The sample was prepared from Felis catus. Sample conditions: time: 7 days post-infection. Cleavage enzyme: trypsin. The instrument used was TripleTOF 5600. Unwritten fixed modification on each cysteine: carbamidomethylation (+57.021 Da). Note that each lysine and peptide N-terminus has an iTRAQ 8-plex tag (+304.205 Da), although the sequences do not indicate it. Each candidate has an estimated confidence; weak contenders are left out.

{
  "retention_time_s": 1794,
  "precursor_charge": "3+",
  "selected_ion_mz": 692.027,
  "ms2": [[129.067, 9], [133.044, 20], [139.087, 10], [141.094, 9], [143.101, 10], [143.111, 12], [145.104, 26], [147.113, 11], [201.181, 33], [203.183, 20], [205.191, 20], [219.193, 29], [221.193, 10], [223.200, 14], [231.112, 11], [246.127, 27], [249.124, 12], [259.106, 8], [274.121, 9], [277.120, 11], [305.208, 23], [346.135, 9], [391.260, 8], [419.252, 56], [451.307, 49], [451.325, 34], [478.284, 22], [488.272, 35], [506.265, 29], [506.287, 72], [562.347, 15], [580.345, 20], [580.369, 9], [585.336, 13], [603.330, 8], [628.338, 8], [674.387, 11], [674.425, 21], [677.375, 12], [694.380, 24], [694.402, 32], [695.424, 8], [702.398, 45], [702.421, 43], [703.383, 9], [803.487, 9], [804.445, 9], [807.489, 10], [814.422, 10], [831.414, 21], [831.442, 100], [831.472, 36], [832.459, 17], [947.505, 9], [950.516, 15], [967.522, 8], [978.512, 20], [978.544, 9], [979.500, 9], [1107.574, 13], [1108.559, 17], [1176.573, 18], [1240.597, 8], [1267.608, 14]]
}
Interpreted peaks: immonium C(cam) at 133.044 | internal CI-CO at 246.127 | internal EF-CO at 249.124 | internal EF-H2O at 259.106 | internal CI at 274.121 | internal EF at 277.120 | a1+ at 391.260 | b1+ at 419.252 | y1+ at 451.325 | a2+ at 478.284 | b2-H2O+ at 488.272 | b2+ at 506.287 | y2-H2O+ at 562.347 | y2+ at 580.369 | b3-H2O+ at 585.336 | b3+ at 603.330 | y3-NH3+ at 677.375 | y3+ at 694.402 | b4+ at 702.398 | y4+ at 807.489 | b5-NH3+ at 814.422 | b5+ at 831.442 | y5+ at 967.522 | b6+ at 978.512 | b7+ at 1107.574 | b8+ at 1267.608
Matches:
1) NSPVEFECINEK	almost certain, 99%
Chemical formula: C76[13C]14H144N22[15N]2O29S | Intensity explained: 49% | Cleavages seen: 11 of 11 | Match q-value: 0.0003 | Source protein: C2 domain-containing protein (CPNE3, A0ABI7XRD3) | Residues: 242-253 | Taxon: Felis catus | Measured neutral mass: 2073.059 Da